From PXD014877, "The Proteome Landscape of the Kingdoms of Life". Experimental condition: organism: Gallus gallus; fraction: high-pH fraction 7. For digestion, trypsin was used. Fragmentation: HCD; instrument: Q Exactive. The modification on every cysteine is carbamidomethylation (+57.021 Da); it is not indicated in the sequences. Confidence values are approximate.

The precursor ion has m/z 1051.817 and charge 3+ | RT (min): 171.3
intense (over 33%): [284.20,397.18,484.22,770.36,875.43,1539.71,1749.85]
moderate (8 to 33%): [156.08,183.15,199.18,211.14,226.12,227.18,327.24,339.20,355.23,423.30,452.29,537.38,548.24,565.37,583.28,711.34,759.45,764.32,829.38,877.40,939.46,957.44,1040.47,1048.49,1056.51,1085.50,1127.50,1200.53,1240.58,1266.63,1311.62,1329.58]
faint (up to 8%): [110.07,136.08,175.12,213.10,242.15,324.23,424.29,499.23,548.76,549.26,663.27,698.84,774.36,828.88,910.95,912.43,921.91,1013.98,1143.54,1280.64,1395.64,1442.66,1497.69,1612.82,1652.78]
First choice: LLHHDDHEVLADTCWALSYLTDGSNDR (near certain)
PTMs: only the fixed ones
Molecular formula: C135H201N39O47S
Explained intensity: 30%
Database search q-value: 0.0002
Identified fragments: {"int. VLA": 284.20, "y10": 1127.50, "y7": 764.32, "b16++": 957.44, "y9": 1040.47, "y11": 1240.58, "y8": 877.40, "y5": 548.24, "y12": 1311.62, "b2": 227.18, "a2": 199.18, "y14++": 829.38, "b18-H2O++": 1048.49, "y20++": 1143.54, "y6": 663.27, "b9++": 548.76, "b15++": 921.91, "y1": 175.12, "b14++": 828.88, "y13": 1497.69, "immonium H": 110.07, "b17++": 1013.98, "b8++": 499.23, "immonium Y": 136.08, "b11": 1280.64}